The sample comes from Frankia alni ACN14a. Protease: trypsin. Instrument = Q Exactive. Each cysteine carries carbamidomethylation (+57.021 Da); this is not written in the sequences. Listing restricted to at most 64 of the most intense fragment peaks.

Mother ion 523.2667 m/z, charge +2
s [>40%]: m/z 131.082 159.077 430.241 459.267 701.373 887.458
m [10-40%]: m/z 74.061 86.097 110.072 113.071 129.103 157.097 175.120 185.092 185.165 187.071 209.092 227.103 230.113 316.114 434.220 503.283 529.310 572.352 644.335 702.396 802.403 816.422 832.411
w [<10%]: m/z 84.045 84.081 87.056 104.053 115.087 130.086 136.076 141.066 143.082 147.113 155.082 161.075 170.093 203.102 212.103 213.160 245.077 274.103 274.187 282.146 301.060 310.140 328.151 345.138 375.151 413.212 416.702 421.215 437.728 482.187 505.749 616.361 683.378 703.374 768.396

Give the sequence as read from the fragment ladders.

With m/z 523.2667 and charge 2+, the precursor has a neutral mass of 1044.519 Da.

Take water plus a proton (19.018) as the start and read the y series from the C-terminus:
y1 175.120: +156.102 = R
y2 274.187: +99.067 = V
y4 459.267: +185.080 = a mass that would fit A + N, or G + Q
y5 572.352: +113.085 = L/I
y7 816.422: +244.070 = a mass that would fit D + E, or M(+15.99) + P
y8 887.458: +71.036 = A
From the final y ion to the whole peptide (MH+): 158.07 = a mass that would fit A + S, or G + T

b series (read from the N-terminus; start 1.007, a proton):
b2 159.077: +158.070 = a mass that would fit A + S, or G + T
b3 230.113: +71.036 = A
b4 345.138: +115.025 = D

b 345.138 plus y 572.352 differs from the neutral mass plus two protons by 129.04 = E

Together the steps give {158.070}ADEL{185.080}VR, with each open stretch written as its mass. Read L as L or I.

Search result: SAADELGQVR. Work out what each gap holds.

158.070 = SA (calculated 158.069)
185.080 = GQ (calculated 185.080)
Calculated mass 1044.520 Da; observed 1044.519 Da.

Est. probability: 99%
Ion assignments: 84.05 [immonium E-H2O] | 86.10 [immonium L/I] | 115.09 [AA-CO internal] | 131.08 [a2] | 141.07 [b2-H2O] | 143.08 [AA internal] | 159.08 [b2] | 175.12 [y1] | 187.07 [AD internal] | 212.10 [b3-H2O] | 230.11 [b3] | 245.08 [DE internal] | 274.19 [y2] | 316.11 [ADE internal] | 345.14 [b4] | 459.27 [y4] | 572.35 [y5] | 683.38 [y6-H2O] | 816.42 [y7] | 887.46 [y8]